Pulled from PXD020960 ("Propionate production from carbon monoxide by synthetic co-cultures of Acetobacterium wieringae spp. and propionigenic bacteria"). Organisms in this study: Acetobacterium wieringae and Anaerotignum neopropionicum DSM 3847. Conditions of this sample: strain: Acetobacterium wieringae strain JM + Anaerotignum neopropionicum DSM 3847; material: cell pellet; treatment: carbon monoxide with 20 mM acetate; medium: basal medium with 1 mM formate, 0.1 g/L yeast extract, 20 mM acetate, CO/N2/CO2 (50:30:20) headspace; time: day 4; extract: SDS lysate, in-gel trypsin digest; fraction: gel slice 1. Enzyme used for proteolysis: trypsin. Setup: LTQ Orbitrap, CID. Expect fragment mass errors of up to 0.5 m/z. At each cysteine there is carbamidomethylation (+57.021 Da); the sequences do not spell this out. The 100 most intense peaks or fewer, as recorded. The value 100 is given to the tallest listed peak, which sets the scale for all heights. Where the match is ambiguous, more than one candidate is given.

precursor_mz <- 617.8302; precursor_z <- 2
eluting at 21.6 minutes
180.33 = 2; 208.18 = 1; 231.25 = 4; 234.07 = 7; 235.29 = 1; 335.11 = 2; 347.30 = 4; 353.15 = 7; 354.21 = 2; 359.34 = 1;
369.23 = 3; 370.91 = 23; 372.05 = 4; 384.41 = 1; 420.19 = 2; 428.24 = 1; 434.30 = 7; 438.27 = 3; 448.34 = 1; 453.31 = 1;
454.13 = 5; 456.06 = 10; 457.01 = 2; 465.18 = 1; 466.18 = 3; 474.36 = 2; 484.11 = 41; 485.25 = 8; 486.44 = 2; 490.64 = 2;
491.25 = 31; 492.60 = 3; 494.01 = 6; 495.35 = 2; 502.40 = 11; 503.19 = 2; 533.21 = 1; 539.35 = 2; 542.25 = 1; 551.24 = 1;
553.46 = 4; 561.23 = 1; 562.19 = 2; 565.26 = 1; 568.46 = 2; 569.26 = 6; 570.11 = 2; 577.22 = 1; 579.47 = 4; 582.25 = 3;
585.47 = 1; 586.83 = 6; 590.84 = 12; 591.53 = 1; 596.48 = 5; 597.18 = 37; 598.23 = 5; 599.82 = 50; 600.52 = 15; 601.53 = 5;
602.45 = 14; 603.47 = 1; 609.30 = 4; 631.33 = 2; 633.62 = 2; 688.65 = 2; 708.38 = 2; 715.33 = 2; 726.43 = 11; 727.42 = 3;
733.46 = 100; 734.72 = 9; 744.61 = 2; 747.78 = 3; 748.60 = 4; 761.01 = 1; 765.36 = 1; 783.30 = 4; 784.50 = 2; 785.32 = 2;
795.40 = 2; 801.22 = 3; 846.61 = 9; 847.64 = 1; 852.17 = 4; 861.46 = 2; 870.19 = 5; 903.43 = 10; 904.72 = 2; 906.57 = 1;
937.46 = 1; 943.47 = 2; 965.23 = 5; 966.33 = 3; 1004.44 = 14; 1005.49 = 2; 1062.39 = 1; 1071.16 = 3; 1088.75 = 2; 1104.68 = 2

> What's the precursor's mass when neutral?
By the relation M = (m/z − 1.00728) × 2, M is 1233.646 Da.

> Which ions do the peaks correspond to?
733.46: y7, 484.11: b5-H2O, 597.18: b6-H2O, 491.25: y5, 370.91: b4-H2O, 602.45: y6-H2O, 1004.44: y10, 726.43: b7-H2O, 502.40: b5, 903.43: y9, 846.61: y8, 485.25: b5-H2O M+1, 234.07: y2, 434.30: y4, 598.23: b6-H2O M+1, 553.46: y11++, 372.05: b4-H2O M+1, 783.30: b8-H2O, 347.30: y3, 231.25: b2, 727.42: b7-H2O M+1, 715.33: y7-H2O, 1005.49: y10 M+1, 847.64: y8 M+1, 603.47: y6-H2O M+1

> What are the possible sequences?
ETTGLIEGSISK
Reliability: very strong, 99%